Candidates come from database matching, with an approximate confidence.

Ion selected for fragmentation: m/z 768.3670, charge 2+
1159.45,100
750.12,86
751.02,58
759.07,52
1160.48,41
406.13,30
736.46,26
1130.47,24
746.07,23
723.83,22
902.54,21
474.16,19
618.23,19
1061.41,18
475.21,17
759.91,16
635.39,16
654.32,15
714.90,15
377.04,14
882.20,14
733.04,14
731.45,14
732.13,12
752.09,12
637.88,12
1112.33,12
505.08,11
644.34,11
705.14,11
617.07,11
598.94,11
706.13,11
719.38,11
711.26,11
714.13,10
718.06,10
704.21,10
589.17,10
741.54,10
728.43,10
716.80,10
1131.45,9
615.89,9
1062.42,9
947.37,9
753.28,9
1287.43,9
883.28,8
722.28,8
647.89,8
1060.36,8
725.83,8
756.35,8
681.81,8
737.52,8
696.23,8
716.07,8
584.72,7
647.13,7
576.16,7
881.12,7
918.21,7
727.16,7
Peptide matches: {"M(ox)TQPDESILVSDGK": "very high, 99%"}
Matched intensity: 36%; Observed mass: 1534.719 Da; Cleavage: one end was not made by the enzyme; Residues whose order the peaks leave open: M1-T2, E6-S7, S11-K14
Fragment ions:
377.04 b(3)
406.13 y(4)
474.16 b(4)
505.08 y(5)
589.17 b(5)
618.23 y(6)
644.34 y(12)^2
731.45 y(7)
759.07 prec-H2O^2
918.21 b(8)
947.37 y(9)
1130.47 b(10)
1131.45 b(10) iso1
1159.45 y(11)
1160.48 y(11) iso1
1287.43 y(12)

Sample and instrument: Sample origin: Escherichia coli. Sample conditions: method: C18 nanoLC, Orbitrap Fusion Lumos, positive mode, DDA CID. The protein sample was treated with trypsin for digestion. Precursors were fragmented using CID. MS2 resolution: low (0.5 m/z tolerance).